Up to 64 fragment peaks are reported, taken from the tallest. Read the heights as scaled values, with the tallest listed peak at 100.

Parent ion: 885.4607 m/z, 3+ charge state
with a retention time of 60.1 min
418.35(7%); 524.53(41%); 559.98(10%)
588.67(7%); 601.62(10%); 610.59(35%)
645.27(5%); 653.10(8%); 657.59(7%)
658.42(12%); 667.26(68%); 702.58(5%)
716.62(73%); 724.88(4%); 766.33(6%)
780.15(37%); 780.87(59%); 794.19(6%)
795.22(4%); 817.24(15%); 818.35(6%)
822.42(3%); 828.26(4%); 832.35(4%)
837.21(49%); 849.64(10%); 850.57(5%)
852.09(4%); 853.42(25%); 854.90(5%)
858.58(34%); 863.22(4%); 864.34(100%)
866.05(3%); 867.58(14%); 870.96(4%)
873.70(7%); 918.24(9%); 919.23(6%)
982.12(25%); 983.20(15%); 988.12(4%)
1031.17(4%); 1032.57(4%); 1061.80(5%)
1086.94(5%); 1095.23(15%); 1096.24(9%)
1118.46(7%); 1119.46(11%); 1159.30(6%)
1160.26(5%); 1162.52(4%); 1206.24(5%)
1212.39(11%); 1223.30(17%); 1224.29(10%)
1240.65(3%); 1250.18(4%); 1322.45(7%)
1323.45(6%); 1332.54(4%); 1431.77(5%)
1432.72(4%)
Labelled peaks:
b5²⁺	524.53
b6²⁺	559.98
b7²⁺	610.59
y12-NH3²⁺ or y12-H2O²⁺	653.10
b2	658.42
b8²⁺	667.26
b9²⁺	716.62
b10²⁺	780.87
y7	794.19
y7+i	795.22
b11²⁺	837.21
y8-H2O	863.22
y9	982.12
y9+i	983.20
b14²⁺	988.12
y10	1095.23
y10+i	1096.24
b6	1118.46
b16²⁺	1119.46
b17²⁺	1162.52
b18²⁺	1212.39
y11	1223.30
y11+i	1224.29
b19²⁺	1240.65
y12	1322.45
y12+i	1323.45
b8	1332.54
b9	1431.77
b9+i	1432.72
What it could be: {"(tmt)-K(tmt)AC(cam)NDATLVQITSNM(ox)DSVGR": "firm"}
Modified residues: a TMT 6/10/11-plex tag on the N-terminus, a TMT 6/10/11-plex tag on K1, carbamidomethylation on C3 and oxidation on M15 | Calculated monoisotopic mass: 2653.3569 Da | Cleavages seen: 14 of 19 | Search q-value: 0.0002 | Protein match: Guanine nucleotide-binding protein subunit beta-4 (GNB4, Q9HAV0) | Protein positions: 23-42 | Residues the ladder does not order: K1-A2, C3-D5, T12-S13, M15-D16

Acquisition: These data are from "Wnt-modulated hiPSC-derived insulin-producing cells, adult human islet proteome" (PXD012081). The sample is from Homo sapiens. Sample conditions: run type: fraction series; material: hiPSC-derived pancreatic endocrine cells and adult pancreatic islets (mixed in TMT pool); extract: basic pH reversed-phase peptide fraction. Protease used: trypsin. Fragment spectra were generated by CID and measured on Orbitrap Fusion. The fragment scans are low resolution (about ±0.5 m/z).